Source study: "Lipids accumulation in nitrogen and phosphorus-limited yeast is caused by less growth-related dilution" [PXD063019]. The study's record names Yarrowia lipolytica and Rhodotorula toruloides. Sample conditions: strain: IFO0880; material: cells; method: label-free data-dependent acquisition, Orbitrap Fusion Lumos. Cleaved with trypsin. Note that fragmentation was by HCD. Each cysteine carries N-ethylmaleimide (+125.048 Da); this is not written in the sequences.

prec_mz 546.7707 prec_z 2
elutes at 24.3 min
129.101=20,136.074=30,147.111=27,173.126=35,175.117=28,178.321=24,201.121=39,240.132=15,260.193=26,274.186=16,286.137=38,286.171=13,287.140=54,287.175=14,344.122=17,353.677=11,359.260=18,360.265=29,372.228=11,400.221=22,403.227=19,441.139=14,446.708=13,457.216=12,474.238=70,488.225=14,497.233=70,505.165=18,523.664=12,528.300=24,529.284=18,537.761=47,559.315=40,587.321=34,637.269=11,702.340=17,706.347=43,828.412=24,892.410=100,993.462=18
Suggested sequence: VTGEM(ox)GVEVR, 0.99
Modifications: oxidation on M5 | Elemental formula: C44H77N13O17S | Theoretical neutral mass: 1091.5281 Da | Precursor error: -1.2 ppm | Explained intensity: 52% | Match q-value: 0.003
Peak annotations: a2 (173.126); y1 (175.117); b2 (201.121); b3-H2O (240.132); y2 (274.186); int. GVE (286.137); y6^2 (353.677); y3 (403.227); y8^2 (446.708); y9-H2O^2 (488.225); y9^2 (497.233); p-H2O^2 (537.761); y5 (559.315); y6 (706.347); y8-CH4SO (828.412); y8 (892.410); y9 (993.462)